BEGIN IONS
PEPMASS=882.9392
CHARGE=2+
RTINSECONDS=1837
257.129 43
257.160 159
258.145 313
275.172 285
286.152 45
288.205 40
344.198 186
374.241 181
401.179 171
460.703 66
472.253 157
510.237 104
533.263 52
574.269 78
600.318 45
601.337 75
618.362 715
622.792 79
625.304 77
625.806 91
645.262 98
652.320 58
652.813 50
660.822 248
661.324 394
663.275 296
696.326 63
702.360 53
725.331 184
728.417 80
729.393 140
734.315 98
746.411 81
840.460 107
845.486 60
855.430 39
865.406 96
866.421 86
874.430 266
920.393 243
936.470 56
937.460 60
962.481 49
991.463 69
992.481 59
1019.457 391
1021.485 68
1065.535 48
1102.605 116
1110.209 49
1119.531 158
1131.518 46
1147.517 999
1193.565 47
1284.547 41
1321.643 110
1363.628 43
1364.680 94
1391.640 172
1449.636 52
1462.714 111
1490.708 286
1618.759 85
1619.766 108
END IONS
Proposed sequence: REDFDAWVQPFVQK
Conf.: 0.99
Close rivals: none
Modifications: none; Theoretical neutral mass: 1763.8631 Da; Precursor error: +0.4 ppm; Bonds covered: 11 of 13; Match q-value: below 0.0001; Source protein: Chaperone protein HscA homolog (hscA, Q1D2G2); Residues: 296-309; Residues the ladder does not order: R1-E2, F4-D5
Identified fragments: 275.172 y2, 374.241 y3, 618.362 y5, 746.411 y6, 845.486 y7, 1102.605 y9, 286.152 b2, 401.179 b3, 663.275 b5, 734.315 b6, 920.393 b7, 460.703 b7++, 1019.457 b8, 510.237 b8++, 1147.517 b9, 574.269 b9++, 622.792 b10++, 1391.640 b11, 696.326 b11++, 1490.708 b12, 1618.759 b13, 257.160 y2-H2O, 258.145 y2-NH3, 601.337 y5-NH3, 729.393 y6-NH3, 600.318 y10-H2O++, 1462.714 y12-NH3, 645.262 b5-H2O, 991.463 a8, 1119.531 a9, 874.430 precursor-NH3++, 344.198 int. PFV, 472.253 int. VQPF, 1619.766 b13 13C

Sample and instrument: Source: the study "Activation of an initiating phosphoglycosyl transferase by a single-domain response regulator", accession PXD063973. The material is from Myxococcus xanthus DK 1622. Sample details: strain: DK1622 background; material: cells. Digestion protease: trypsin. Instrument = Orbitrap Exploris 480; fragmentation = HCD.